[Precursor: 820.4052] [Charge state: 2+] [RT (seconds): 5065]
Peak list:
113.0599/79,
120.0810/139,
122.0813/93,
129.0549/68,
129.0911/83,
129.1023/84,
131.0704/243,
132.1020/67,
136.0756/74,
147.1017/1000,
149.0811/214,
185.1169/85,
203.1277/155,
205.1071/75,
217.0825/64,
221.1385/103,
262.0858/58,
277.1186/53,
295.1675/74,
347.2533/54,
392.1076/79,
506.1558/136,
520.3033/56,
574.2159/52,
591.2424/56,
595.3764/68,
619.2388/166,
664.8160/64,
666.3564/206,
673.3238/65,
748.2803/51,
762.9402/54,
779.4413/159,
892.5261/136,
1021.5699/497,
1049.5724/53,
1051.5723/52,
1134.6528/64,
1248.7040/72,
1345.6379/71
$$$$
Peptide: DEM[+15.9949]NIEIIRNTLY
Certainty: almost certain
Mods: oxidation on M3
Precursor error: +2.1 ppm
Bond coverage: 7 of 12
Source protein: V-type proton ATPase subunit d 1 (ATP6V0D1, P61421)
Location: 174-186
Protein's organism: Homo sapiens
Matched peaks:
* 136.0756 = Imm-Y
* 217.0825 = a2+
* 295.1675 = y2+
* 392.1076 = b3+
* 506.1558 = b4+
* 591.2424 = a5+
* 619.2388 = b5+
* 664.8160 = b11-NH3++
* 666.3564 = y5+
* 673.3238 = b11++
* 748.2803 = b6+
* 779.4413 = y6+
* 892.5261 = y7+
* 1021.5699 = y8+
* 1134.6528 = y9+
* 1248.7040 = y10+
* 1345.6379 = b11+

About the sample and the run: The material is from Homo sapiens. Was there a digestion step? No, the peptides were measured without protease treatment. Spectra from Q Exactive, fragmentation method HCD.